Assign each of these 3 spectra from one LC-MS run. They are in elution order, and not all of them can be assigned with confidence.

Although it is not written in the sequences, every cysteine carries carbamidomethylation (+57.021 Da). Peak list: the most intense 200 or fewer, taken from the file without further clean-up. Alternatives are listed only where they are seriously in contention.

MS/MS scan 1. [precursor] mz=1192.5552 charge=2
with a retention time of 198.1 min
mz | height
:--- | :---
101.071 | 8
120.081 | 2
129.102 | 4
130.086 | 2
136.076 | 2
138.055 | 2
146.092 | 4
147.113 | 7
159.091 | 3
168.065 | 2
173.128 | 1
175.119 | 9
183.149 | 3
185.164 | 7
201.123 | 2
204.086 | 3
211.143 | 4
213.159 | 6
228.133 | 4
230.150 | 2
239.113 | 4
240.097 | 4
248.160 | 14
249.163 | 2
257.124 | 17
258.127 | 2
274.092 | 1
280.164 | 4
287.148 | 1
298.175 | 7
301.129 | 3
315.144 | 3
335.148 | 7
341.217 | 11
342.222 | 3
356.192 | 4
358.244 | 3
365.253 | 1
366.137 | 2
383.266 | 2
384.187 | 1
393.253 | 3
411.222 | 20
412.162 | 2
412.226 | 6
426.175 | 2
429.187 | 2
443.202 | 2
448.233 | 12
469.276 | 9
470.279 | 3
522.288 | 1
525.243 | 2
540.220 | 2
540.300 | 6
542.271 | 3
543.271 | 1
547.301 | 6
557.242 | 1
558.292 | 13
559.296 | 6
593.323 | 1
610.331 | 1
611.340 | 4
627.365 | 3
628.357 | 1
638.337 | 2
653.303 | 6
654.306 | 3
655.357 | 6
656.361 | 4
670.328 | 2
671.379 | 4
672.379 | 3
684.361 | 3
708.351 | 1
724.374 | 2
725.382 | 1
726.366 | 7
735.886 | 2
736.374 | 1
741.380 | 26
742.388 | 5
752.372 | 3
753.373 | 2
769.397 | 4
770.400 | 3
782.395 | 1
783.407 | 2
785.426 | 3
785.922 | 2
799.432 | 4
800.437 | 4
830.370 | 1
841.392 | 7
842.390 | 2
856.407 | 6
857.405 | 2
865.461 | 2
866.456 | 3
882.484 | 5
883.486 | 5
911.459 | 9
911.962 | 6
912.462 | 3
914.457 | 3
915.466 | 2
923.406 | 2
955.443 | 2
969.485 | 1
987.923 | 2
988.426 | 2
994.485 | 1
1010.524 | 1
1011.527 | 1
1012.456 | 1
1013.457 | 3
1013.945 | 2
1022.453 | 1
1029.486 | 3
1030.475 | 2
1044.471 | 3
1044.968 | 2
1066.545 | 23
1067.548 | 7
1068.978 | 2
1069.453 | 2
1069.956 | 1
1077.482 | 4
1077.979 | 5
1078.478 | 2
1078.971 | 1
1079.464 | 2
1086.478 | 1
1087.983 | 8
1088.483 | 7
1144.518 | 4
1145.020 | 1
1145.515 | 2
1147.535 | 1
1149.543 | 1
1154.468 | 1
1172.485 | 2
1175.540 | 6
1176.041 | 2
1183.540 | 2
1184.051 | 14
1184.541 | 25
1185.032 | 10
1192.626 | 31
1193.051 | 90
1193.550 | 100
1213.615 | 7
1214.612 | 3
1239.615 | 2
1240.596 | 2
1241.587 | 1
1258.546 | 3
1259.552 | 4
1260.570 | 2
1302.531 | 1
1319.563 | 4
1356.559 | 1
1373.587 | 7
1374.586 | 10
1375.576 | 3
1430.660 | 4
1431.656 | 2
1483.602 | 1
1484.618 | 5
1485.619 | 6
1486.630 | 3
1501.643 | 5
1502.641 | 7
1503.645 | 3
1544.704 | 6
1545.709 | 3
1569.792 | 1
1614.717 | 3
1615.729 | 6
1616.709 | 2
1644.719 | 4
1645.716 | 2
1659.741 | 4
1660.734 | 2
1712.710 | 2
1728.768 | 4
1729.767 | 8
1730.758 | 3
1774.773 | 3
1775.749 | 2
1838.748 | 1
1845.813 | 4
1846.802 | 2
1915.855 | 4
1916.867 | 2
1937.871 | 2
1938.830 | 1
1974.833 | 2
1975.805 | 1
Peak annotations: y(1) +K 147.113 | y(2) +T 248.160 | y(3) +Y 411.222 | y(4) +F 558.292 | y(5) +L 671.379 | y(6) +Q 799.432 | y(7) +D 914.457 | y(8) +D 1029.486 | y(9) +D 1144.518 | y(10) +N[Deamidated] 1259.552 | y(11) +D 1374.586 | y(12) +Q 1502.641 | y(13) +L 1615.729 | y(14) +N 1729.767 | y(15) +W 1915.855 | y(16)++ +Q 1022.453 | y(17)++ +Q 1086.478 | b(2) +IV 213.159 | b(3) +Q 341.217 | b(4) +Q 469.276 | b(5) +W 655.357 | b(6) +N 769.397 | b(7) +L 882.484 | b(8) +Q 1010.524 | b(10) +DN[Deamidated] 1240.596 | y(1)-H2O 129.102 | y(1)-NH3 130.086 | y(2)-H2O 230.150 | y(6)-NH3 782.395 | y(8)-NH3 1012.456 | y(11)-H2O 1356.559 | y(12)-H2O 1484.618 | y(12)-NH3 1485.619 | y(14)-NH3 1712.710 | y(16)-H2O++ 1013.457 | y(16)-NH3++ 1013.945 | y(17)-H2O++ 1077.482 | b(5)-NH3 638.337 | b(6)-NH3 752.372 | b(7)-NH3 865.461 | a(2) 185.164 | a(5) 627.365 | precursor-H2O++ 1183.540 | precursor-NH3++ 1184.051 | internal-VQQ 356.192 | internal-QWN 429.187 | internal-QQW 443.202 | internal-VQQW 542.271 | internal-QQWN 557.242 | imm(Q) 101.071 | imm(F) 120.081 | imm(Y) 136.076 | imm(W) 159.091 | y(2) iso1 249.163 | b(3) iso1 342.222 | y(3) iso1 412.226 | b(4) iso1 470.279 | internal-VQQW iso1 543.271 | y(4) iso1 559.296 | b(5) iso1 656.361 | y(5) iso1 672.379 | b(6)-NH3 iso1 753.373 | b(6) iso1 770.400 | y(6) iso1 800.437 | b(7)-NH3 iso1 866.456 | b(7) iso1 883.486 | y(7) iso1 915.466 | b(8) iso1 1011.527 | y(17)-H2O++ iso1 1077.979 | y(17)-H2O++ iso2 1078.478 | y(17)-H2O++ iso3 1078.971 | y(9) iso1 1145.515 | y(12)-NH3 iso1 1486.630 | y(12) iso1 1503.645 | y(14) iso1 1730.758 | y(15) iso1 1916.867
Top hit: IVQQWNLQDN[Deamidated]DDDQLFYTK
Probability correct: 75%
Also possible: IVQQWNLQ[Deamidated]DNDDDQLFYTK (15%); IVQQWNLQDNDDDQLFYTK via the M+1 peak (10%)

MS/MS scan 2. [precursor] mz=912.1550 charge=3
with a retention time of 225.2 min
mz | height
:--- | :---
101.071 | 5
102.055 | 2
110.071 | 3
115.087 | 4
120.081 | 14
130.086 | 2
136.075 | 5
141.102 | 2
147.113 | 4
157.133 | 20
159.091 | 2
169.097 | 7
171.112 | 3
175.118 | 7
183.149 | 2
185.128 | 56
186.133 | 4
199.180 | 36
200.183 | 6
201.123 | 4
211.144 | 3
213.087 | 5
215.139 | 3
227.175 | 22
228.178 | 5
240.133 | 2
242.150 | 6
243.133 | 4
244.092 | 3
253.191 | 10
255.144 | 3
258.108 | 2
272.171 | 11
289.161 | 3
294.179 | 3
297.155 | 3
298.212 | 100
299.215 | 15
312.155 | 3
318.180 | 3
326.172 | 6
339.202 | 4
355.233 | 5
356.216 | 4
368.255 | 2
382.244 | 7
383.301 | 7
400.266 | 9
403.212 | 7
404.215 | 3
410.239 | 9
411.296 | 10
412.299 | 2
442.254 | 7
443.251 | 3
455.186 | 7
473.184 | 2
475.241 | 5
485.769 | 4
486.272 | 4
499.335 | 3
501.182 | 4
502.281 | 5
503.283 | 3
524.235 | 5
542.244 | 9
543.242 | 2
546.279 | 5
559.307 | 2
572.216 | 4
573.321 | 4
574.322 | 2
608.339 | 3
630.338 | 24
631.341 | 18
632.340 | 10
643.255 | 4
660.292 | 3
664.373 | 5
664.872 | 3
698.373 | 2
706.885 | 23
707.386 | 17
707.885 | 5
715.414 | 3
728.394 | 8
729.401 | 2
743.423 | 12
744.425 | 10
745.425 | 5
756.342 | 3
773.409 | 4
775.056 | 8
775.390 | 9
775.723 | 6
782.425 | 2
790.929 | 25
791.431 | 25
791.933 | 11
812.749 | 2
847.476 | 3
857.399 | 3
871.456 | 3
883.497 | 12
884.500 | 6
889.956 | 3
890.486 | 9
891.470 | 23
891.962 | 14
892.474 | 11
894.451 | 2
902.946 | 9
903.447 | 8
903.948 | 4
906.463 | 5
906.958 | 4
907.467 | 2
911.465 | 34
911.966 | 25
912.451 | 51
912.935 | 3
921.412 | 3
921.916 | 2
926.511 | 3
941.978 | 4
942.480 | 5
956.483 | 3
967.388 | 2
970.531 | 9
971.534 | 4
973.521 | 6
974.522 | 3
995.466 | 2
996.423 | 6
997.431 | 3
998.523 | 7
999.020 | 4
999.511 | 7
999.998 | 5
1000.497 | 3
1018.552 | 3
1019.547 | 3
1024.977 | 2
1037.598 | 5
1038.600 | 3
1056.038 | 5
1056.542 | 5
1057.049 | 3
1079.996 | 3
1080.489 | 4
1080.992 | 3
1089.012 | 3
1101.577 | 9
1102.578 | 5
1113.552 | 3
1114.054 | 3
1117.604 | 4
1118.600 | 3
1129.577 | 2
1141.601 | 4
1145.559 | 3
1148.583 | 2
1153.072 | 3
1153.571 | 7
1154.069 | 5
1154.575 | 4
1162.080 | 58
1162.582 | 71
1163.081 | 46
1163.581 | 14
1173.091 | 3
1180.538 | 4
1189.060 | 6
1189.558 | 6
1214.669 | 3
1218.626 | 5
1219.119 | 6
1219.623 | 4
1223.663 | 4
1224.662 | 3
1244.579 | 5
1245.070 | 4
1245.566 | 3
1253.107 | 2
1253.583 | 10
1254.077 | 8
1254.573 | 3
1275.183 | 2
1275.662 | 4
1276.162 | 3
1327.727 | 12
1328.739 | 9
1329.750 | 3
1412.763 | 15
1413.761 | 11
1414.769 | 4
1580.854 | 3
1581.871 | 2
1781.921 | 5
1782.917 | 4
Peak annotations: y(1) +K 147.113 | y(3) +PR 400.266 | y(4) +V 499.335 | y(6) +SE 715.414 | y(8) +PA 883.497 | y(8)++ 442.254 | y(9) +S 970.531 | y(9)++ 485.769 | y(10) +F 1117.604 | y(10)++ 559.307 | y(12) +PL 1327.727 | y(12)++ 664.373 | y(16) 1781.921 | y(16)++ 891.470 | y(18)++ +SE 999.511 | y(19)++ +L 1056.038 | y(20)++ +D 1113.552 | y(21)++ +P 1162.080 | y(22)++ +L 1218.626 | y(22)+++ 812.749 | b(2) +AI 185.128 | b(3) +L 298.212 | b(4) +L 411.296 | y(1)-NH3 130.086 | y(6)-NH3 698.373 | y(21)-H2O++ 1153.072 | y(21)-NH3++ 1153.571 | a(2) 157.133 | a(4) 383.301 | internal-PA-CO 141.102 | internal-PA 169.097 | internal-LP-CO 183.149 | internal-LS 201.123 | internal-LP 211.144 | internal-PD 213.087 | internal-NE 244.092 | internal-LPD 326.172 | internal-EPNN 455.186 | internal-PDLSE 542.244 | imm(E) 102.055 | imm(F) 120.081 | b(2) iso1 186.133 | b(3) iso1 299.215 | b(4) iso1 412.299 | y(9)++ iso1 486.272 | y(12)++ iso1 664.872 | y(8) iso1 884.500 | y(9) iso1 971.534 | y(19)++ iso1 1056.542 | y(19)++ iso2 1057.049 | y(20)++ iso1 1114.054 | y(10) iso1 1118.600 | y(21)-NH3++ iso1 1154.069 | y(21)-NH3++ iso2 1154.575 | y(21)++ iso1 1162.582 | y(21)++ iso2 1163.081 | y(21)++ iso3 1163.581 | y(22)++ iso1 1219.119 | y(22)++ iso2 1219.623 | y(12) iso1 1328.739 | y(12) iso2 1329.750 | y(16) iso1 1782.917
Top hit: AILLPDLSEPNNEPLFSPASEVPRK via the M+1 peak
Probability correct: 90%
Also possible: none
Intensity explained: 43%
Probably co-isolated: LLESLQENHFQEDEQFLGAVMPR/3 at m/z 910.78, with y(1) 175.118 | b(2) 227.175 | y(2) 272.171 | b(3) 356.216 | y(3) 403.212 | b(4) 443.251 | y(4) 502.281 | y(5) 573.321 | y(6) 630.338 | y(7) 743.423 | y(8) 890.486 | y(9) 1018.552

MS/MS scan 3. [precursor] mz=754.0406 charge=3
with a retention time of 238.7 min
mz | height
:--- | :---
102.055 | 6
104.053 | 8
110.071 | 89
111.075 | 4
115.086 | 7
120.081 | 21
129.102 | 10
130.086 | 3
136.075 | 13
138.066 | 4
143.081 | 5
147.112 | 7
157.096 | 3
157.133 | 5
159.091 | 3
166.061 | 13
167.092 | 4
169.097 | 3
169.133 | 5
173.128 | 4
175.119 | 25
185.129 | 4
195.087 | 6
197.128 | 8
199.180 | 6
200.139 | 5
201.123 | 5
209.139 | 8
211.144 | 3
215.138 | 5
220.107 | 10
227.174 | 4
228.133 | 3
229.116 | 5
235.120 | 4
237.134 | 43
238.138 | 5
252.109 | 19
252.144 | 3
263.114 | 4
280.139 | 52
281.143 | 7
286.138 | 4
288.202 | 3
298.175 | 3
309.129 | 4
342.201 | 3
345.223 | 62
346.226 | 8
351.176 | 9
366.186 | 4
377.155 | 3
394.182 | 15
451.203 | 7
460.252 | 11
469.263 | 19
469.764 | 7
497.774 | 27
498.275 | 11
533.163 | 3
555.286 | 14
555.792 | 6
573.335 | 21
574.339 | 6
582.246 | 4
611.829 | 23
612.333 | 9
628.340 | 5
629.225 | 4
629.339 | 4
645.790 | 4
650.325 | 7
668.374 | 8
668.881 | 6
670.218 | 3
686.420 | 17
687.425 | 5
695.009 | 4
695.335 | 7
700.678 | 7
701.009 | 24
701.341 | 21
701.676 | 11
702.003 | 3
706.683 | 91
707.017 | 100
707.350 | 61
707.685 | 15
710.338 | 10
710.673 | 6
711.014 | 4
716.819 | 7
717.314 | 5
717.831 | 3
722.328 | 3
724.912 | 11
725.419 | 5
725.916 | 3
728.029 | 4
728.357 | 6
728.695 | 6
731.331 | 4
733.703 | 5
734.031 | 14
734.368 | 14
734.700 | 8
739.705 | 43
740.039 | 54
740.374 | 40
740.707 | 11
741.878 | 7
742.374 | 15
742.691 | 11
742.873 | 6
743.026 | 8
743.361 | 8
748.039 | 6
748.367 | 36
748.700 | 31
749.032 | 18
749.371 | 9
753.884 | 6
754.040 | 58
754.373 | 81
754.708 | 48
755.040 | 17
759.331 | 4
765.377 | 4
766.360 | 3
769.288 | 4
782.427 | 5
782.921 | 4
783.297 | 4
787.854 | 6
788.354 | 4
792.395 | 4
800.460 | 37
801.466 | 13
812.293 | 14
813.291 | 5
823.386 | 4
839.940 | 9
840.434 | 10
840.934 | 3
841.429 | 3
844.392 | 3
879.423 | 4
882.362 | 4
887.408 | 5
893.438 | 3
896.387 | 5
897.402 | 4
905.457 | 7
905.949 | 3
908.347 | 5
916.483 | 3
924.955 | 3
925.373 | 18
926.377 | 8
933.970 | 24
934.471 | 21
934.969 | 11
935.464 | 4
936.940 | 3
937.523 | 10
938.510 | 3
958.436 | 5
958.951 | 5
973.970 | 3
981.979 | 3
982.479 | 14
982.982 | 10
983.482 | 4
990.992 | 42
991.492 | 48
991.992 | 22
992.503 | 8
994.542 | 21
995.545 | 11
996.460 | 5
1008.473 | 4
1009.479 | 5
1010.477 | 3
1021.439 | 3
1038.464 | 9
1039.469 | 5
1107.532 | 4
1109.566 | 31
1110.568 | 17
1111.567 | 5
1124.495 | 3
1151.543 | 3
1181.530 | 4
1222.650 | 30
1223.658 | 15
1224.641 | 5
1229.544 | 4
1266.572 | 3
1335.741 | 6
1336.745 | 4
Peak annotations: y(1) +R 175.119 | y(2) +L 288.202 | y(3) +G 345.223 | y(4) +D 460.252 | y(5) +L 573.335 | y(6) +I 686.420 | y(7) +N 800.460 | y(8) +H 937.523 | y(8)++ 469.263 | y(9) +G 994.542 | y(9)++ 497.774 | y(10) +D 1109.566 | y(10)++ 555.286 | y(11) +L 1222.650 | y(11)++ 611.829 | y(12) +I 1335.741 | y(12)++ 668.374 | y(13)++ +L 724.912 | y(14)++ +D 782.427 | y(15)++ +D 839.940 | y(16)++ +M 905.457 | y(17)++ +G 933.970 | y(18)++ +N 990.992 | y(19)+++ +H 706.683 | b(1) +[Carbamyl]-V 143.081 | b(2) +H 280.139 | b(3) +N 394.182 | b(4) +G 451.203 | b(5) +M 582.246 | b(7) +DD 812.293 | b(8) +L 925.373 | b(9) +I 1038.464 | b(10) +L 1151.543 | b(11) +D 1266.572 | b(14)++ +GHN 787.854 | b(15)++ +I 844.392 | y(18)-H2O++ 981.979 | y(18)-NH3++ 982.479 | b(3)-NH3 377.155 | b(8)-NH3 908.347 | b(9)-NH3 1021.439 | a(1) 115.086 | a(2) 252.144 | a(3) 366.186 | precursor-H2O+++ 748.039 | precursor-NH3+++ 748.367 | precursor+++ 754.040 | internal-GH-CO 167.092 | internal-GH 195.087 | internal-LI-CO 199.180 | internal-NI-CO 200.139 | internal-DL-CO 201.123 | internal-LI 227.174 | internal-NI 228.133 | internal-DL 229.116 | internal-HN 252.109 | internal-LDG 286.138 | internal-HNG 309.129 | internal-DLI 342.201 | imm(M) 104.053 | imm(H) 110.071 | imm(H) iso1 111.075 | b(2) iso1 281.143 | y(3) iso1 346.226 | y(8)++ iso1 469.764 | y(9)++ iso1 498.275 | y(10)++ iso1 555.792 | y(5) iso1 574.339 | y(11)++ iso1 612.333 | y(12)++ iso1 668.881 | y(6) iso1 687.425 | y(19)+++ iso1 707.017 | y(19)+++ iso2 707.350 | y(19)+++ iso3 707.685 | y(13)++ iso1 725.419 | y(13)++ iso2 725.916 | precursor-NH3+++ iso1 748.700 | precursor-NH3+++ iso2 749.032 | precursor-NH3+++ iso3 749.371 | precursor+++ iso1 754.373 | precursor+++ iso2 754.708 | precursor+++ iso3 755.040 | b(14)++ iso1 788.354 | y(7) iso1 801.466 | b(7) iso1 813.291 | b(8) iso1 926.377 | y(17)++ iso1 934.471 | y(17)++ iso2 934.969 | y(17)++ iso3 935.464 | y(18)-NH3++ iso1 982.982 | y(18)-NH3++ iso2 983.482 | y(18)++ iso1 991.492 | y(18)++ iso2 991.992 | y(9) iso1 995.545 | b(9) iso1 1039.469 | y(10) iso1 1110.568 | y(10) iso2 1111.567 | y(11) iso1 1223.658 | y(12) iso1 1336.745
Top hit: [Carbamyl]-VHNGMDDLILDGHNILDGLR
Probability correct: 99%
Also possible: none
Intensity explained: 68%

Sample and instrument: Origin (species): Homo sapiens. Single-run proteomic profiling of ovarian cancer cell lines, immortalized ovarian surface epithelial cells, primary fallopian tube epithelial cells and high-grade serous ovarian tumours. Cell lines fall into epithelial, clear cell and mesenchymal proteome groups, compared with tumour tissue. Conditions of this sample: material: cell line; strain: 59M. Proteins were cut into peptides with trypsin. Fragmentation type: HCD.